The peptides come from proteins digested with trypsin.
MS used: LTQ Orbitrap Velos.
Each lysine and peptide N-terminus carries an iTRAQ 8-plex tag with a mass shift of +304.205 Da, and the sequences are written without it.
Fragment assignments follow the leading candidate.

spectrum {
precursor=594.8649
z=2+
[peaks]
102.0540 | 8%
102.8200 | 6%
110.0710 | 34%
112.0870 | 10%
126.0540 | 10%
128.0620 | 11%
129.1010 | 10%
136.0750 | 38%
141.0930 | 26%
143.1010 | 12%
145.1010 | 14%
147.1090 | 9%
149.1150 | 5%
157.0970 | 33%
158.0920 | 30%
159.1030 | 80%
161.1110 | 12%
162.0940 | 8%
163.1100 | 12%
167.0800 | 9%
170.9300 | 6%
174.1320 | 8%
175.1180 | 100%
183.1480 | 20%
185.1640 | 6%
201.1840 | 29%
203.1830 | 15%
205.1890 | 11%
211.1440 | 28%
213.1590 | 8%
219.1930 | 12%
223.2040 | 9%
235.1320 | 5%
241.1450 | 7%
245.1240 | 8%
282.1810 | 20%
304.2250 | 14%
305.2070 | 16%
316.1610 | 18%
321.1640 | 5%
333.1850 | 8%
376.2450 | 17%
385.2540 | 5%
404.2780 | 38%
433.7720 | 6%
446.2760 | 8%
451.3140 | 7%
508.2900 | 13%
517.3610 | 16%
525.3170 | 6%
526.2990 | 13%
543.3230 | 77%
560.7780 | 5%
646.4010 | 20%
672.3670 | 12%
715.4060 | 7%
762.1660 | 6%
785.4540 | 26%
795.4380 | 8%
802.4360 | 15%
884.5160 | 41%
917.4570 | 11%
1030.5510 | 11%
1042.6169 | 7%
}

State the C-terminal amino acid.
R, that is, arginine.

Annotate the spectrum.
E immonium at 102.0540, R-NH3 immonium at 112.0870, y1-NH3 at 158.0920, y1 at 175.1180, y2-NH3 at 245.1240, int. PLA at 282.1810, y3-NH3 at 316.1610, y3 at 333.1850, b1 at 404.2780, y4 at 446.2760, b2 at 517.3610, y5-H2O at 525.3170, y5-NH3 at 526.2990, y5 at 543.3230, b3 at 646.4010, y6 at 672.3670, y7 at 785.4540

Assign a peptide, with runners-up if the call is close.
VIEPLASR - 99%